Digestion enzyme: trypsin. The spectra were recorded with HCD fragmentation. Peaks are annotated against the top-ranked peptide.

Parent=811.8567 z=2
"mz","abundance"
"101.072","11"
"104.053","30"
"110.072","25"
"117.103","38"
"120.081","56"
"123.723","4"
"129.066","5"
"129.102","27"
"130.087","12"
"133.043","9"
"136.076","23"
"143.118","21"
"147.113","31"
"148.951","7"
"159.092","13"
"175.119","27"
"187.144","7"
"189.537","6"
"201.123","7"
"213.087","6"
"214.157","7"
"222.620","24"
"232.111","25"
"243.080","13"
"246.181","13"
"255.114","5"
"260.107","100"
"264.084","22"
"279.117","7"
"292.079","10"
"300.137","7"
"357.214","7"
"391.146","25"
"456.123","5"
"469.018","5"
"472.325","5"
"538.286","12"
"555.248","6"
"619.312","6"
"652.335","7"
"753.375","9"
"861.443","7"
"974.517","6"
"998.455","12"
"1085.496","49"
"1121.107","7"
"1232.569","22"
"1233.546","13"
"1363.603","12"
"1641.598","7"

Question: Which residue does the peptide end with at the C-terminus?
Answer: That is lysine (K).

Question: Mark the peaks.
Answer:
mz,ion
147.113,y_1 +K
246.181,y_2 +V
538.286,y_4 +YE
652.335,y_5 +N
753.375,y_6 +T
998.455,y_8 +NM
1085.496,y_9 +S
1232.569,y_10 +F
1363.603,y_11 +M
260.107,b_2 +VC[+57.0215]
391.146,b_3 +M
129.102,y_1-H2O
130.087,y_1-NH3
357.214,y_3-H2O
232.111,a_2
264.084,int(C[+57.0215]M-CO)
279.117,int(MF)
292.079,int(C[+57.0215]M)
104.053,imm M
120.081,imm F
133.043,imm C(cam)
136.076,imm Y

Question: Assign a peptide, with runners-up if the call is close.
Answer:
- VC[+57.0215]MFSNMTNYEVK	very high, 99%

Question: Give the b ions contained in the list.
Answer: b2 and b3.